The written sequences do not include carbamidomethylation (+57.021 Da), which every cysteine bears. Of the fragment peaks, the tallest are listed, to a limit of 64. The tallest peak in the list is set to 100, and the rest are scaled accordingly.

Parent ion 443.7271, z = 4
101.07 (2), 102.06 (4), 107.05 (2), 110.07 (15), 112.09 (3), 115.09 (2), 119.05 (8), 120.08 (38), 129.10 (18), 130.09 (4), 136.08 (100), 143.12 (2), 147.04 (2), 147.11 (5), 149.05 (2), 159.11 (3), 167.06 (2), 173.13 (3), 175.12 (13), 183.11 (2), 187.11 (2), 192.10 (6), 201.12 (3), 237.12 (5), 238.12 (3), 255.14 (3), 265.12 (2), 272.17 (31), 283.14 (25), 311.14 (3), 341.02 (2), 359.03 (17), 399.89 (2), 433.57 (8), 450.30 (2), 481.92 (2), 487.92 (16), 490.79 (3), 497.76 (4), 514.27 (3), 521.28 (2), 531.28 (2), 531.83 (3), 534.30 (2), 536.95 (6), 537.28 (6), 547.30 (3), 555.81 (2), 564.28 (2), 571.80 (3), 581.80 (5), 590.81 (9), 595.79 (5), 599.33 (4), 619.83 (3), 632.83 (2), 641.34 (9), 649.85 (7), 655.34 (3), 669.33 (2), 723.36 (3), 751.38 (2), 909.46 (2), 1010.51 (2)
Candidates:
1) YFYTSVSRPGRGEPR: 99%
Mods: none
Monoisotopic mass: 1770.8802 Da
Precursor error: -0.5 ppm
Share of listed intensity explained: 67%
From protein: HLA class I histocompatibility antigen, B alpha chain (HLA-B, P01889)
Location: 31-45
Organism: Homo sapiens
Precursor neutral mass: 1770.879 Da
Annotated peaks:
101.07 2 ?
102.06 4 immonium E
107.05 2 ?
110.07 15 ?
112.09 3 immonium R-NH3
115.09 2 ?
119.05 8 ?
120.08 38 immonium F
129.10 18 ?
130.09 4 ?
136.08 100 immonium Y
143.12 2 ?
147.04 2 ?
147.11 5 ?
149.05 2 ?
159.11 3 internal SV-CO
167.06 2 ?
173.13 3 ?
175.12 13 y1
183.11 2 ?
187.11 2 internal SV
192.10 6 ?
201.12 3 ?
237.12 5 internal YT-CO
238.12 3 ?
255.14 3 y2-NH3
265.12 2 internal YT
272.17 31 y2
283.14 25 a2
311.14 3 b2
341.02 2 ?
359.03 17 ?
399.89 2 y11+++
433.57 8 y12+++
450.30 2 ?
481.92 2 ?
487.92 16 y13+++
490.79 3 ?
497.76 4 y9-NH3++
514.27 3 ?
521.28 2 ?
531.28 2 ?
531.83 3 ?
534.30 2 ?
536.95 6 y14+++
537.28 6 y14+++ isotope
547.30 3 y10-NH3++
555.81 2 y10++
564.28 2 ?
571.80 3 ?
581.80 5 ?
590.81 9 y11-NH3++
595.79 5 ?
599.33 4 y11++
619.83 3 ?
632.83 2 ?
641.34 9 y12-NH3++
649.85 7 y12++
655.34 3 ?
669.33 2 ?
723.36 3 ?
751.38 2 y7-NH3
909.46 2 ?
1010.51 2 ?

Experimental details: Biological source: Homo sapiens. Digest: trypsin. Tandem mass spectra were obtained by HCD.